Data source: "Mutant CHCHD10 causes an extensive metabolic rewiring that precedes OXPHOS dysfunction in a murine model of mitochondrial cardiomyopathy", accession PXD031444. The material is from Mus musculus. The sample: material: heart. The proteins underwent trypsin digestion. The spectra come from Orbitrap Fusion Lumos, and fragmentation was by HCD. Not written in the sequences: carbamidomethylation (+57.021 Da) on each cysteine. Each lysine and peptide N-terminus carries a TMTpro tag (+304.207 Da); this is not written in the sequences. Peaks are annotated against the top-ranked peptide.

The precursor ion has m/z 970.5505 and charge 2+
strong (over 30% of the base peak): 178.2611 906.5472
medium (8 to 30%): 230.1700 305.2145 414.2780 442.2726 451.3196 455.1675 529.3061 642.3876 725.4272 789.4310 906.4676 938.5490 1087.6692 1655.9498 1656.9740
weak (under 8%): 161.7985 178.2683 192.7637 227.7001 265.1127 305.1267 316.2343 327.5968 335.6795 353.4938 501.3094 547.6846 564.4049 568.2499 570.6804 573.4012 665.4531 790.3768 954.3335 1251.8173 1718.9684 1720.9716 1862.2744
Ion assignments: intact tag 305.21, a_1 414.28, b_1 442.27, y_1 451.32, a_2 501.31, b_2 529.31, y_2 564.40, b_3 642.39, y_3 665.45, b_4-CH4SO 725.43, b_4 789.43, prec-CH4SO^2 938.55, y_7-CH4SO 1087.67
Top candidate: HSLM(ox)PM(ox)LETLK
Reliability: 99%
Elemental formula: C73[13C]14H148N16[15N]4O24S2
Theoretical neutral mass: 1939.0768 Da
Error: +5.0 ppm
Intensity explained: 34%
Stretches of unproven order: P5-E8